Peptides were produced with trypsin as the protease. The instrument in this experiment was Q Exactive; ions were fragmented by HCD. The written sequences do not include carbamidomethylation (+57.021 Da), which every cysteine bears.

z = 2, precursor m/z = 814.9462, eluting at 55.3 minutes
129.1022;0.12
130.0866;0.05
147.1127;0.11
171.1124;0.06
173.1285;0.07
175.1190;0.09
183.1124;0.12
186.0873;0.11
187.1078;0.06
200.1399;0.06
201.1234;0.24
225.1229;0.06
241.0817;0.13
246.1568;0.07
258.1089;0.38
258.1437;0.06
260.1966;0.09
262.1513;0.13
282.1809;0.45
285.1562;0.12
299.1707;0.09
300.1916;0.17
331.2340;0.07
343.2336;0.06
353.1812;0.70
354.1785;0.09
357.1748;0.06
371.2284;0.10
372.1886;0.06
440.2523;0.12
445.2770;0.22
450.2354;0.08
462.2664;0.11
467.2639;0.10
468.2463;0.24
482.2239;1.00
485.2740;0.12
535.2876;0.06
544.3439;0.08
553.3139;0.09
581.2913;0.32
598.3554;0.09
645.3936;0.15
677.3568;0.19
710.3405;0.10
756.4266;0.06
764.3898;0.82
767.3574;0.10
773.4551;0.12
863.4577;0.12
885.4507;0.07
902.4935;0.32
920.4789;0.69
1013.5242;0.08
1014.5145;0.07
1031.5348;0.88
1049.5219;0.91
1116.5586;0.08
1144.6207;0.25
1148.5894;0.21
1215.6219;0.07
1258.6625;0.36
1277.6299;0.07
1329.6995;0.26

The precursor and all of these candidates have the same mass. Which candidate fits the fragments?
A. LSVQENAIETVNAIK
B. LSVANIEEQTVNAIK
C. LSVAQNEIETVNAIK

B, which is LSVANIEEQTVNAIK. The matched b and y ions number 9 for A, 17 for B and 11 for C.

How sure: 99%
Assignments:
129.1022: y1-H2O
130.0866: y1-NH3
147.1127: y1
173.1285: a2
183.1124: b2-H2O
201.1234: b2
258.1437: int(SVA)
260.1966: y2
282.1809: b3-H2O
285.1562: int(VAN)
299.1707: int(ANI)
300.1916: b3
331.2340: y3
343.2336: a4
357.1748: int(NIE)
371.2284: b4
372.1886: int(SVAN)
445.2770: y4
467.2639: b5-H2O
468.2463: b5-NH3
485.2740: b5
544.3439: y5
598.3554: b6
645.3936: y6
756.4266: y7-NH3
773.4551: y7
902.4935: y8
1013.5242: y9-H2O
1014.5145: y9-NH3
1031.5348: y9
1144.6207: y10
1258.6625: y11
1329.6995: y12